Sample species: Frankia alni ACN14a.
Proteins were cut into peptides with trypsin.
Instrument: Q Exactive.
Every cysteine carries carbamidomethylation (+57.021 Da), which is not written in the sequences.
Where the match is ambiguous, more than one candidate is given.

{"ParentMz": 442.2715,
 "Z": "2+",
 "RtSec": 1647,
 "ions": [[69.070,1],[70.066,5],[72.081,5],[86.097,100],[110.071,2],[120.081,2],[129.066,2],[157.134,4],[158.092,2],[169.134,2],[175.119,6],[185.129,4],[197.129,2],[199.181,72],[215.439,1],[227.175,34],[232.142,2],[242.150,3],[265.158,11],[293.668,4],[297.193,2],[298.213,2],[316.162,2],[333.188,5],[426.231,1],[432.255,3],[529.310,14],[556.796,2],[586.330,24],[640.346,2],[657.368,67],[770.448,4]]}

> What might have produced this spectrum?
ILAGPVTGR (99%)

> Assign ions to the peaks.
- y1+, 175.119
- y2+, 232.142
- y3+, 333.188
- y4+, 432.255
- y5+, 529.310
- y5++, 265.158
- y6+, 586.330
- y6++, 293.668
- y7+, 657.368
- y8+, 770.448
- b2+, 227.175
- b3+, 298.213
- y1-NH3+, 158.092
- y3-NH3+, 316.162
- y7-NH3+, 640.346
- a2+, 199.181
- internal AG, 129.066
- internal LA-CO, 157.134
- internal PV-CO, 169.134
- internal LA, 185.129
- internal PV, 197.129
- internal LAG, 242.150
- immonium P, 70.066
- immonium V, 72.081
- immonium L/I, 86.097

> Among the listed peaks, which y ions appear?
y1, y2, y3, y4, y5, y6, y7 and y8.

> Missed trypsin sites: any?
Missed sites: 0.

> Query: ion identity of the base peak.
The signal at m/z 86.097 is annotated immonium L/I: the immonium ion of leucine or isoleucine.